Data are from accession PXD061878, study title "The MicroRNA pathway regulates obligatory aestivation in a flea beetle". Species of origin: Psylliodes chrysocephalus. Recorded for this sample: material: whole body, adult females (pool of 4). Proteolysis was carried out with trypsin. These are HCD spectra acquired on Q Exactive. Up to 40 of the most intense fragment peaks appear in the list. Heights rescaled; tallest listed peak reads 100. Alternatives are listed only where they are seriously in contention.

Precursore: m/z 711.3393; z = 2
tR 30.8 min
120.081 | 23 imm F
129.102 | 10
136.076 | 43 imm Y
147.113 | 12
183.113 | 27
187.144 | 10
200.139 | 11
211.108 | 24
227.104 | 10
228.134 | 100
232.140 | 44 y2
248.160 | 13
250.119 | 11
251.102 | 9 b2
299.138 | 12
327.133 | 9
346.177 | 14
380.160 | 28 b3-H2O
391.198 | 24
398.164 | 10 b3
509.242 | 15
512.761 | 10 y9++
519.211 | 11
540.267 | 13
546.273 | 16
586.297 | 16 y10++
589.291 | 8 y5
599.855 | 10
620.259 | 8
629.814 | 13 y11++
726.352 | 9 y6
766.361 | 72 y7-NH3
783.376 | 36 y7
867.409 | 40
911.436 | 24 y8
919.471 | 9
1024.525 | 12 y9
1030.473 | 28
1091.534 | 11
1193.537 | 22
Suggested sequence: YSFLQGHEIDGR (confidence 90%)
Calculated monoisotopic mass: 1420.6735 Da; Precursor error: -6.7 ppm; Share of listed intensity explained: 43%; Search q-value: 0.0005; Protein: Fatty acid synthase (PSYICH_LOCUS3221, A0A9P0G9W7); Measured neutral mass: 1420.664 Da